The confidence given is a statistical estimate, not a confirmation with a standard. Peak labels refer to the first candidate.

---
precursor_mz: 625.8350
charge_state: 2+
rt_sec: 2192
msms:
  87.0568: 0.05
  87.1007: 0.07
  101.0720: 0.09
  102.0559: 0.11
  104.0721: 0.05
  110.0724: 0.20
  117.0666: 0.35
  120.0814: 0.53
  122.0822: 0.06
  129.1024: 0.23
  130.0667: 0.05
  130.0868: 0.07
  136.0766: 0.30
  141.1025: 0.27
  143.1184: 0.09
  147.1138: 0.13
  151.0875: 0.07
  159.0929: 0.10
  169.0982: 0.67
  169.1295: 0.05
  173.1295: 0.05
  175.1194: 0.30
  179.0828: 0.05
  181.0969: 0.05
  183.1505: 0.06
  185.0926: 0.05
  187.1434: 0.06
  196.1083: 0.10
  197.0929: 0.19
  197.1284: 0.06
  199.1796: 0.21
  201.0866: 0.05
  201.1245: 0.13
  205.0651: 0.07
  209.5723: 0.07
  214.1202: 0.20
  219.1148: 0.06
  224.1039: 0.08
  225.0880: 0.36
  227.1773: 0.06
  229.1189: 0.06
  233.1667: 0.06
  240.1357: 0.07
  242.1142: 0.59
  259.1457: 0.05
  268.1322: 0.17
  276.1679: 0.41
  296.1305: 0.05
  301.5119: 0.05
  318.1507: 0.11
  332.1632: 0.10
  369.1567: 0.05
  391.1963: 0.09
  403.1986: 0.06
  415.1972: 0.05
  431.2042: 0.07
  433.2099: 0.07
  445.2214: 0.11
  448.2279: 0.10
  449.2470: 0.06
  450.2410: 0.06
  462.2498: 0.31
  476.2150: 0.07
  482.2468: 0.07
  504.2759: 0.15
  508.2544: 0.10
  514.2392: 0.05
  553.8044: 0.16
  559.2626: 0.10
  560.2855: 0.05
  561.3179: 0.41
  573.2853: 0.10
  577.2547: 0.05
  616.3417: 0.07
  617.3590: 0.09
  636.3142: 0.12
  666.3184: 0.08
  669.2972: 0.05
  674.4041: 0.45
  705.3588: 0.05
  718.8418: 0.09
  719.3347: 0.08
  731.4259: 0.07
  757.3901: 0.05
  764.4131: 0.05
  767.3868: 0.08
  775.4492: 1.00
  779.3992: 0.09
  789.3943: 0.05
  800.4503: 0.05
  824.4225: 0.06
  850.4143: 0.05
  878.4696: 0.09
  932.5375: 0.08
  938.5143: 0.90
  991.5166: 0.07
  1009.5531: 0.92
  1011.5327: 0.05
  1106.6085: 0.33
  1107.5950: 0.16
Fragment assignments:
mz,ion
175.12,y1+
276.17,y2+
462.25,y3+
561.32,y4+
674.40,y5+
775.45,y6+
938.51,y7+
1009.55,y8+
1106.61,y9+
553.80,y9++
242.11,b2+
476.22,b4+
445.22,y3-NH3+
224.10,b2-H2O+
117.07,a1+
214.12,a2+
141.10,PA-CO internal
169.10,PA internal
332.16,PAY internal
433.21,PAYT internal
136.08,Imm-Y
159.09,Imm-W
Top candidate: (cam)-SPAYTLVWTR
Conf.: 85%
Chemical formula: C58H87N15O16
Precursor error: +7.9 ppm
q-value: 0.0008
From protein: Basement membrane-specific heparan sulfate proteoglycan core protein (HSPG2, P98160)
Position in protein: 1799-1808
Taxon: Homo sapiens
Neutral mass: 1249.655 Da
Residues whose order the peaks leave open: none

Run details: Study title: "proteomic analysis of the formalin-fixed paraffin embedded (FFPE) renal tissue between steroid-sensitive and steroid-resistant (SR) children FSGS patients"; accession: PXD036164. Organism(s): Homo sapiens. The sample: material: kidney biopsy, formalin-fixed paraffin-embedded; clinical group: focal segmental glomerulosclerosis (children). Proteolysis: trypsin. Run on Q Exactive HF, fragmented with HCD.